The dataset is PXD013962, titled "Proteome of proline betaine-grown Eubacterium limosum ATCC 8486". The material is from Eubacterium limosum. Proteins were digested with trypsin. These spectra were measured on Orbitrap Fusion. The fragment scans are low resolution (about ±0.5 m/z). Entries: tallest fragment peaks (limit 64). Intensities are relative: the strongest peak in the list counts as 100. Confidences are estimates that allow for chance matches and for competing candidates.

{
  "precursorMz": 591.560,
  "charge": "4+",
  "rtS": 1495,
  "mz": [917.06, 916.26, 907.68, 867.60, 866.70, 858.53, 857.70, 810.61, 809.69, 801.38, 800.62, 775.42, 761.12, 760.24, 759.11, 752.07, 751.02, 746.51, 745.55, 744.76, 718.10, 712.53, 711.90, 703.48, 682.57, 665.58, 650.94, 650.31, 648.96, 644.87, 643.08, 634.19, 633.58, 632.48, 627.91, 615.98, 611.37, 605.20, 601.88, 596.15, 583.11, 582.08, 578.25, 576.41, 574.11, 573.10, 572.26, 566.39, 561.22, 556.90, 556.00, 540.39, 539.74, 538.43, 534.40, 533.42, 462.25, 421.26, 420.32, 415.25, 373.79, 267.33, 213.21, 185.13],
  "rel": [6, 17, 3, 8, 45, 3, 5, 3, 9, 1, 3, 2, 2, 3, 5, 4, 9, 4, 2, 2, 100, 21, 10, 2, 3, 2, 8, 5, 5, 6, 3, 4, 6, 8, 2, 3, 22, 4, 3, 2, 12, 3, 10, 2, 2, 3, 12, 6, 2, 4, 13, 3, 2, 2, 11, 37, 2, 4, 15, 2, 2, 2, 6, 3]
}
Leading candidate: IVSDTKDELKEEETNVITTAK 0.99
Modified residues: none
Calculated monoisotopic mass: 2362.2115 Da
Protein match: Uncharacterized protein (B2M23_18760, A0AAC9W476)
Position in protein: 30-50
Species: Eubacterium limosum
Observed mass: 2362.211 Da
Order taken from the database: S3-D4, T5-E13, T18-K21
Labelled peaks:
  420.32 y4
  533.42 y5
  632.48 y6
  746.51 y7
  718.10 y19^3
  751.02 y20^3
  213.21 b2
  415.25 b4
  759.11 b13^2
  809.69 b14^2
  866.70 b15^2
  578.25 b15^3
  916.26 b16^2
  185.13 a2
  421.26 y4 isotope
  534.40 y5 isotope